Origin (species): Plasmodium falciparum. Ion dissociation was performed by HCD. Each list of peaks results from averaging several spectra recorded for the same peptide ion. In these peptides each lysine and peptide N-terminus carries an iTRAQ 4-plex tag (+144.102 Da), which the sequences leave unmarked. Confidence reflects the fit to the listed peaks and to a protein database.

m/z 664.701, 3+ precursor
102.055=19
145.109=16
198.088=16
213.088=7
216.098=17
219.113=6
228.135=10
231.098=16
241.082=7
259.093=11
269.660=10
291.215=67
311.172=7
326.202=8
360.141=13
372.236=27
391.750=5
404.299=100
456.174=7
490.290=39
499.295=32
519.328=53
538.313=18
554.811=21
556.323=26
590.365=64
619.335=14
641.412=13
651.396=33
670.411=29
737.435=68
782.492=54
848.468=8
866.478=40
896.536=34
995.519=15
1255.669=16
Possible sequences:
  INPSLLNTEEFADLK (99%)
Modifications: only the fixed ones
Molecular formula: C84[13C]6H146N20[15N]2O28
Share of listed intensity explained: 80%
Bonds covered: 11 of 14
Peak identities: {"291.215": "y1", "404.299": "y2", "519.328": "y3", "590.365": "y4", "737.435": "y5", "866.478": "y6", "995.519": "y7", "372.236": "b2", "556.323": "b4", "782.492": "b6", "896.536": "b7", "1255.669": "b10", "848.468": "y6-H2O", "538.313": "b4-H2O", "651.396": "b5-H2O", "198.088": "internal-NT-H2O", "213.088": "internal-TE-H2O", "216.098": "internal-NT", "219.113": "internal-FA", "228.135": "internal-LN", "231.098": "internal-TE", "241.082": "internal-EE-H2O", "259.093": "internal-EE", "360.141": "internal-TEE", "102.055": "E immonium", "145.109": "intact tag"}